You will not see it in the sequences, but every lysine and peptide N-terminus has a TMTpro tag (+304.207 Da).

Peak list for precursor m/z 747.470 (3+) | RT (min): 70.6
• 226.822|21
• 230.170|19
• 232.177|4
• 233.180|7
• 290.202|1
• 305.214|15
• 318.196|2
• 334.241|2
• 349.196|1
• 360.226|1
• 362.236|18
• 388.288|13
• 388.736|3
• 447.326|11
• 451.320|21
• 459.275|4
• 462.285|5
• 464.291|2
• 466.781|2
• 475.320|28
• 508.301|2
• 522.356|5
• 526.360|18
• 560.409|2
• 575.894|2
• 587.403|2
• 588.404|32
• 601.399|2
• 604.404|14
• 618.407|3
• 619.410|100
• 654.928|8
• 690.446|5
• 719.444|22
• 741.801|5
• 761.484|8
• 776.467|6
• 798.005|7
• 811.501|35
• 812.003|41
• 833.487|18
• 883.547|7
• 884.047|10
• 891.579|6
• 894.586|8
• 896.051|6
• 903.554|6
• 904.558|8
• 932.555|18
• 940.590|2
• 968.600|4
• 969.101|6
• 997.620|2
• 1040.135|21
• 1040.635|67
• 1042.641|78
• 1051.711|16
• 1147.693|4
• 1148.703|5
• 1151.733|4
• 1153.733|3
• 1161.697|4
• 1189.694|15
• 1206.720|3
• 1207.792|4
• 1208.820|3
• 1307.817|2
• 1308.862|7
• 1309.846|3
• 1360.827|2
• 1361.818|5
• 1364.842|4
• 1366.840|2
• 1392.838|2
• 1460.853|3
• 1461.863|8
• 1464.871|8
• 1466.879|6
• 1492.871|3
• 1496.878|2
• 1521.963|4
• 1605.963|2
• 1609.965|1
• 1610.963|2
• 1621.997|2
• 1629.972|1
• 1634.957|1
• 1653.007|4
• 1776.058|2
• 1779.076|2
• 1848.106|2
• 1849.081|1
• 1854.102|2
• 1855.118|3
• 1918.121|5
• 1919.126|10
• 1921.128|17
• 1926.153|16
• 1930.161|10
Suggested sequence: GILMGGVTGVKPAK 99%
Modifications: only the fixed ones
Calculated monoisotopic mass: 2239.3908 Da
Explained intensity: 53%
Bonds covered: 13 of 13
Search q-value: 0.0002
From protein: Alanine dehydrogenase (alaDH, Q6MKC3)
Protein positions: 157-170
Organism: Bdellovibrio bacteriovorus
Precursor neutral mass: 2239.388 Da
Peak labels: whole tag (305.21), a1 (334.24), b1 (362.24), a2 (447.33), y1 (451.32), b2 (475.32), y2 (522.36), y4^2+ (526.36), a3 (560.41), y5^2+ (575.89), b3 (588.40), y3-H2O (601.40), y6^2+ (604.40), y3 (619.41), y7^2+ (654.93), TGVK internal (690.45), b4 (719.44), prec-NH3^3+ (741.80), y10^2+ (761.48), b5 (776.47), b11^2+ (811.50), b11^2+ isotope (812.00), b6 (833.49), y12^2+ (883.55), y12^2+ isotope (884.05), a7 (904.56), b7 (932.56), y4 (1051.71), a10 (1161.70), b10 (1189.69), y6 (1207.79), y10 (1521.96), b11 (1622.00), y11 (1653.01)

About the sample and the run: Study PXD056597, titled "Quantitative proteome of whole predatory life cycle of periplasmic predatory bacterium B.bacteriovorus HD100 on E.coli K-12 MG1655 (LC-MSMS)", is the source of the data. Material from Bdellovibrio bacteriovorus HD100 was analysed. Experimental condition: strain: HD100 and K-12 MG1655; material: cell pellet; genotype: wild type; medium: Ca/HEPES buffer. Protein cleavage by trypsin. Instrument | Orbitrap Fusion Lumos.